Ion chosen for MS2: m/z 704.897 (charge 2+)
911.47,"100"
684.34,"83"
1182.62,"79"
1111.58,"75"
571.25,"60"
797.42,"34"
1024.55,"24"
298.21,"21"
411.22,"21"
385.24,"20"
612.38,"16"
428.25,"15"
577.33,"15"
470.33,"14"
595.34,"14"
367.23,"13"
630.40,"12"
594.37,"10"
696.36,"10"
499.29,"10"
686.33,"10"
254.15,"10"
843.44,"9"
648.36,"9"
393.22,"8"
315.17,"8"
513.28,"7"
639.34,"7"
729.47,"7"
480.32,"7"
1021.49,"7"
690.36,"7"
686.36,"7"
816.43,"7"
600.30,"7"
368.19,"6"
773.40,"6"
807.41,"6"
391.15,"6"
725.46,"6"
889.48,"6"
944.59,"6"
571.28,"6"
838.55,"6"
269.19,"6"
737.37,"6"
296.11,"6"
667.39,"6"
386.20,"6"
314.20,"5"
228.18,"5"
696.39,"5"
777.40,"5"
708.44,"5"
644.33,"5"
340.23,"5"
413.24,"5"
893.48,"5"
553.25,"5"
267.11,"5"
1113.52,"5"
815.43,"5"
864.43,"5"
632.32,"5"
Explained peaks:
- b3+, 298.21
- int SIN, 315.17
- b4-H2O+, 367.23
- b4+, 385.24
- int ASIN, 386.20
- int SINL, 428.25
- b5-H2O+, 480.32
- y4-H2O+, 553.25
- y4+, 571.25
- b6-H2O+, 594.37
- b6-NH3+, 595.34
- b6+, 612.38
- y11-H2O++, 639.34
- y11++, 648.36
- y5+, 684.34
- prec-NH3++, 696.39
- b7+, 725.46
- y6+, 797.42
- b8+, 838.55
- y7+, 911.47
- y8+, 1024.55
- y9+, 1111.58
- y10+, 1182.62
Assignment: LIASINLIC[Propionamide]YSK, probability 0.70
Measured neutral mass: 1407.779 Da

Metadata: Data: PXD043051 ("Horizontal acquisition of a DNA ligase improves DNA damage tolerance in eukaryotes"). Sample origin: Adineta vaga. Sample details: material: whole animal soluble protein extract. The proteins had been digested by trypsin. The peptides were measured on timsTOF Pro.